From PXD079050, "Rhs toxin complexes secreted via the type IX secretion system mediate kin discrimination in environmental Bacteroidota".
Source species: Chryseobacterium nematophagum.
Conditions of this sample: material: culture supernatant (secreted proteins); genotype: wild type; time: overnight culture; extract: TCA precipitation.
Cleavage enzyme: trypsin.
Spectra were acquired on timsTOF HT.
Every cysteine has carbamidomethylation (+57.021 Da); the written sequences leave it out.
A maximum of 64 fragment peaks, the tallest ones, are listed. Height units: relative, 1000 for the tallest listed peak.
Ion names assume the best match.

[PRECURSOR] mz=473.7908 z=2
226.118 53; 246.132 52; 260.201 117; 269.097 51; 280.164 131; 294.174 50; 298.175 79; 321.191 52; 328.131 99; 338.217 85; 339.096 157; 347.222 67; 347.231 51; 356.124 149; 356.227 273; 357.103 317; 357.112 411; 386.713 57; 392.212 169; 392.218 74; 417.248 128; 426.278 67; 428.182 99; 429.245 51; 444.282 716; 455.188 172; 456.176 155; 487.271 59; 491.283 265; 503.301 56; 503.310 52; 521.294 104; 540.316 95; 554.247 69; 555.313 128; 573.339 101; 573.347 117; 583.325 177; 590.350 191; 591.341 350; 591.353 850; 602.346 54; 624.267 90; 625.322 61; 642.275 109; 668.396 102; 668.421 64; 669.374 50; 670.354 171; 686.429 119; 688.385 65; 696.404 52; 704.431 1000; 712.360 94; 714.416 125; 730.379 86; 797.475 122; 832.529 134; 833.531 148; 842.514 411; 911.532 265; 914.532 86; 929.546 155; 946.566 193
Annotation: 260.201: y2, 347.231: y3, 444.282: y4, 591.353: y5, 704.431: y6, 832.529: y7, 356.227: b3, 503.301: b4, 426.278: y4-H2O, 573.339: y5-H2O, 686.429: y6-H2O, 226.118: b2-NH3, 338.217: b3-H2O, 583.325: b5-NH3, 669.374: b6-H2O, 670.354: b6-NH3, 392.218: b7-NH3(2+), 298.175: int. PSI
Call: NKIFPSIK (very high, 99%)
Error: +2.4 ppm | Share of listed intensity explained: 41% | Backbone bonds with an ion: 6 of 7 | Measured neutral mass: 945.567 Da | Cleavage: one end was not made by the enzyme | Order not fixed by the main ion series: I7-K8